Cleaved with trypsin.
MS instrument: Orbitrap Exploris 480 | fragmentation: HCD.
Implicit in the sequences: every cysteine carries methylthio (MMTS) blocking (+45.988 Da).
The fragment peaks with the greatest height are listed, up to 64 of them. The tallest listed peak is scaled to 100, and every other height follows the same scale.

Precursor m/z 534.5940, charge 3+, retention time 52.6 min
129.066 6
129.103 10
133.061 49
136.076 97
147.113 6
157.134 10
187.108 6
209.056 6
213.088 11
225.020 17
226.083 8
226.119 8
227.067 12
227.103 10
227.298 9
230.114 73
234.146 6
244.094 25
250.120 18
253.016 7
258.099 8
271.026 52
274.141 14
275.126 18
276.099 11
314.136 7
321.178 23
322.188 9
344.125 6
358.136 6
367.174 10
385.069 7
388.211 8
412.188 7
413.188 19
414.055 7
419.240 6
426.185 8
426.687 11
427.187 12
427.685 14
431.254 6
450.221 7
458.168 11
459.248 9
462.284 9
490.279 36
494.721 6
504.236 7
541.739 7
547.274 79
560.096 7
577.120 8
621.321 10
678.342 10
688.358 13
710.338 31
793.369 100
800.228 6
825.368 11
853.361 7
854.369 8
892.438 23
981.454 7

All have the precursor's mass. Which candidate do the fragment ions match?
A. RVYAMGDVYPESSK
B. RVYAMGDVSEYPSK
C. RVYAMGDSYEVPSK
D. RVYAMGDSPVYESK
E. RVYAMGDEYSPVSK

A fits best. Matched b and y ions: 14 for A, 10 for B, 8 for C, 8 for D and 8 for E.

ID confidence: firm
Peak identities:
129.103 y1-H2O
136.076 Y immonium
147.113 y1
227.103 internal-PE
234.146 y2
274.141 y5(2+)
314.136 internal-PES
321.178 y3
419.240 b3
450.221 y4
462.284 a4
490.279 b4
547.274 y5
621.321 b5
678.342 b6
710.338 y6
793.369 b7
892.438 b8
981.454 y9